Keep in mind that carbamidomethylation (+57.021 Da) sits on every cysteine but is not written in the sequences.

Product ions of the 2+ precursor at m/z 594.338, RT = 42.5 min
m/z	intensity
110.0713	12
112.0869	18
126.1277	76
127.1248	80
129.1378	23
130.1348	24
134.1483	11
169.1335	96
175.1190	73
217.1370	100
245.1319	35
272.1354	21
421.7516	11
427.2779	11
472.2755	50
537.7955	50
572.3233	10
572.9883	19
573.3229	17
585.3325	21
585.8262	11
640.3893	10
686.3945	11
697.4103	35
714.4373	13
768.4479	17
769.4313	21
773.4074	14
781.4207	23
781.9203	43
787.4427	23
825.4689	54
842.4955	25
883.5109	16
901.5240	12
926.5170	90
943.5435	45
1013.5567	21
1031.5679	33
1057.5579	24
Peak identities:
- a2+, 217.1370
- y9-NH3+, 926.5170
- y1+, 175.1190
- y8-NH3+, 825.4689
- y9++, 472.2755
- y10++, 537.7955
- y9+, 943.5435
- b2+, 245.1319
- y6-NH3+, 697.4103
- y8+, 842.4955
- y10-NH3+, 1057.5579
- parent-H2O++, 585.3325
- b10+, 1013.5567
- R-NH3 immonium, 112.0869
- y7-NH3+, 768.4479
- y6+, 714.4373
- y8++, 421.7516
- y3-NH3+, 427.2779
- parent-NH3++, 585.8262
- y5-NH3+, 640.3893
First choice: LMTGAGNVLRR 0.99
Theoretical neutral mass: 1186.6605 Da | Explained intensity: 55% | Cleavages seen: 5 of 10 | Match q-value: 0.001 | Observed mass: 1186.661 Da | Stretches of unproven order: G4-A5, G6-R10

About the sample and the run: Species listed for the study: Acyrthosiphon pisum and Mus musculus. Sample conditions: material: tissue membrane protein fraction (pooled TMT mix of six tissues); tmt channels: kidney, heart, brain, liver, brown adipose tissue, white adipose tissue (2 replicates each), tissue mixture; extract: SDC-ACE enriched de-palmitoylated peptides; method: TMTpro labelling, high pH RP fractionation, Orbitrap Exploris 480, HCD; fraction: high pH fraction 02. For digestion, trypsin was used. Peptide fragmentation: HCD.